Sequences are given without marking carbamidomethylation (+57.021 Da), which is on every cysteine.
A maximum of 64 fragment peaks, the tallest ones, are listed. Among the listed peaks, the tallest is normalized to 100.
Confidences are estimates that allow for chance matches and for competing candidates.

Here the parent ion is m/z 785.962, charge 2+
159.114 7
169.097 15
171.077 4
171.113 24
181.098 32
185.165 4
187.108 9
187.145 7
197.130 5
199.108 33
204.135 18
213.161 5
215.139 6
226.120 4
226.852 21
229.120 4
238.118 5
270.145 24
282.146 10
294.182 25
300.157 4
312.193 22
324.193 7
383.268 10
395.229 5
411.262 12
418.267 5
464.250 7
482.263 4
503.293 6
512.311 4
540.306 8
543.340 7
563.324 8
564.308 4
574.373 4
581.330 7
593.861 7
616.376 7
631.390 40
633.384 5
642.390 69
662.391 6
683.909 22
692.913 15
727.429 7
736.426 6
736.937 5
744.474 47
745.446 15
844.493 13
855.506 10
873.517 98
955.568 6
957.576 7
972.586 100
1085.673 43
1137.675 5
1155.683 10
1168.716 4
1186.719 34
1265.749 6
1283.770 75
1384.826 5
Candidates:
- VSTPTLVEIGRTLGK 99%
Modifications: none | Molecular formula: C69H123N19O22 | Calculated monoisotopic mass: 1569.9090 Da | Bond coverage: 12 of 14 | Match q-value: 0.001 | Protein match: Albumin (ALB, P35747) | Position in protein: 441-455 | Species: Equus caballus | Observed mass: 1569.909 Da | Order not shown by the fragments: T12-L13, G14-K15
Assignments:
159.114 7 a2
169.097 15 b2-H2O
171.077 4 ?
171.113 24 internal IG
181.098 32 internal TP-H2O
185.165 4 internal LV-CO
187.108 9 b2
187.145 7 internal TL-CO
197.130 5 internal TL-H2O
199.108 33 internal TP
204.135 18 y2
213.161 5 internal LV
215.139 6 internal TL
226.120 4 ?
226.852 21 ?
229.120 4 internal VE
238.118 5 ?
270.145 24 b3-H2O
282.146 10 internal TPT-H2O
294.182 25 internal PTL-H2O
300.157 4 internal TPT
312.193 22 internal PTL
324.193 7 ?
383.268 10 ?
395.229 5 ?
411.262 12 internal PTLV
418.267 5 y4
464.250 7 ?
482.263 4 ?
503.293 6 ?
512.311 4 ?
540.306 8 internal PTLVE
543.340 7 y10²⁺
563.324 8 ?
564.308 4 ?
574.373 4 y5
581.330 7 b6-H2O
593.861 7 y11²⁺
616.376 7 ?
631.390 40 y6
633.384 5 y12-H2O²⁺
642.390 69 y12²⁺
662.391 6 ?
683.909 22 y13-H2O²⁺
692.913 15 y13²⁺
727.429 7 y14-H2O²⁺
736.426 6 y14²⁺
736.937 5 ?
744.474 47 y7
745.446 15 ?
844.493 13 ?
855.506 10 y8-H2O
873.517 98 y8
955.568 6 y9-NH3
957.576 7 ?
972.586 100 y9
1085.673 43 y10
1137.675 5 ?
1155.683 10 ?
1168.716 4 y11-H2O
1186.719 34 y11
1265.749 6 ?
1283.770 75 y12
1384.826 5 y13

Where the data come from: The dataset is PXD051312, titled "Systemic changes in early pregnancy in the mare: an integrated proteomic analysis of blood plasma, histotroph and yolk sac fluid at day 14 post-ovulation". Sample: Equus caballus. The study examines systemic proteome changes in early equine pregnancy by comparing blood plasma from pregnant and non-pregnant Thoroughbred mares at day 14 after ovulation. Plasma results were aligned with proteomes of uterine fluid (histotroph) and conceptus yolk sac fluid from 14-day pregnant mares. The protease used was trypsin. Fragmentation: HCD.